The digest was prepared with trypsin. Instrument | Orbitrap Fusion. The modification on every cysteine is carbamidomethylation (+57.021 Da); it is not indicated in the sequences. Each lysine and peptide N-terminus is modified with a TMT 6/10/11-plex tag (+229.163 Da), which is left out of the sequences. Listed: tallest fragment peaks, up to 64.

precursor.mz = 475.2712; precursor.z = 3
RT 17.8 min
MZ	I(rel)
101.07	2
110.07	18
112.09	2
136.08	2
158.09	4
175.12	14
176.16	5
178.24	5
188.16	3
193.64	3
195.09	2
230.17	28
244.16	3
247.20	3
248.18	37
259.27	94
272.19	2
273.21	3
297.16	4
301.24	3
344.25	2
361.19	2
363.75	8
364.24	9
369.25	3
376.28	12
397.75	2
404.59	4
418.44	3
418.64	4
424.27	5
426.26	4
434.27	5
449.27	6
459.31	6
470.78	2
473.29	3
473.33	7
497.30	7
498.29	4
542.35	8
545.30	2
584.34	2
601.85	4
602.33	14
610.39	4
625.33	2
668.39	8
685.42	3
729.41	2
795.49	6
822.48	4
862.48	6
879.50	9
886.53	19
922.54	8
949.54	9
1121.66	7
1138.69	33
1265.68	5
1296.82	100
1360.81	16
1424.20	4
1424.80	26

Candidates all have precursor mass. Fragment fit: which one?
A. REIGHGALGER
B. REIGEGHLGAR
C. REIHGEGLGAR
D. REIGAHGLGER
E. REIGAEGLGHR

Selected: A, REIGHGALGER.

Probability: 0.99
Ions assigned: 175.12 y1, 361.19 y3, 545.30 y5, 602.33 y6, 193.64 b1^2+, 685.42 b4, 822.48 b5, 879.50 b6, 158.09 y1-17, 497.30 b2-18, 498.29 b2-17, 610.39 b3-18, 668.39 b4-17, 862.48 b6-17, 110.07 imm(H), 112.09 imm(R-17), 230.17 intact tag